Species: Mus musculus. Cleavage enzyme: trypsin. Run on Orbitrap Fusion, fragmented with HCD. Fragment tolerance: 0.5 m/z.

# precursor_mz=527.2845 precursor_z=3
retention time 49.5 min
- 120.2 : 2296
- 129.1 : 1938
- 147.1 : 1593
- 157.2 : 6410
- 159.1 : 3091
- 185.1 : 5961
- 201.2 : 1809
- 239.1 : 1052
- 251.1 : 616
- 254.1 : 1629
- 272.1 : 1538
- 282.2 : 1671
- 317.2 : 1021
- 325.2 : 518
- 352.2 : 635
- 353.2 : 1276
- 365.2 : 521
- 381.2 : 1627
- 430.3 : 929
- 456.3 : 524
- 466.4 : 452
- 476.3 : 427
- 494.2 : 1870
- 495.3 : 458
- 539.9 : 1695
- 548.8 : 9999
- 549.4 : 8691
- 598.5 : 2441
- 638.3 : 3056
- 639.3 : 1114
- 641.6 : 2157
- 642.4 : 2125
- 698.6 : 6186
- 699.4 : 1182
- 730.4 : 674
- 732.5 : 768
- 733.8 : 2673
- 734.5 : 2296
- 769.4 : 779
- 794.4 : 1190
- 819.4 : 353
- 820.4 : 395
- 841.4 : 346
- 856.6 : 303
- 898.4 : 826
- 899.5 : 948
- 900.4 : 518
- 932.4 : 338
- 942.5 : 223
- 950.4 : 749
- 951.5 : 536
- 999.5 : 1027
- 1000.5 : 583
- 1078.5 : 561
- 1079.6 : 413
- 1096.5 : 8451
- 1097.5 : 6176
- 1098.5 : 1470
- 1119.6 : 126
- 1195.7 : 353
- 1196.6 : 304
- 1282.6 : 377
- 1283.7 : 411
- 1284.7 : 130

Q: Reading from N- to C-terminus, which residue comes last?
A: K, that is, lysine.

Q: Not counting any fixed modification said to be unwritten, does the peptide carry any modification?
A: No, nothing to report.

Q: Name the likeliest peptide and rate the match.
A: LALSVPTEKFESMK, 0.98

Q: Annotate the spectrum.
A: Imm-F (120.2), y1-H2O (129.1), y1 (147.1), a2 (157.2), b2 (185.1), y3 (365.2), b5-H2O (466.4), y4-H2O (476.3), y4 (494.2), y4 iso1 (495.3), y9-H2O++ (539.9), y9++ (548.8), y10++ (598.5), y12++ (698.6), y13++ (733.8), y6 (769.4), y7 (898.4), y8 (999.5), y8 iso1 (1000.5), y9-H2O (1078.5), y9 (1096.5), y9 iso1 (1097.5), y10 (1195.7), y10 iso1 (1196.6), y11 (1282.6)

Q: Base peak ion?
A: mz=548.8; ion=y9++; description=the last 9 residues (PTEKFESMK), charge 2+

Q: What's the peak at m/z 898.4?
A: The identity of the m/z 898.4 peak is y7: the last 7 residues (EKFESMK), charge 1+.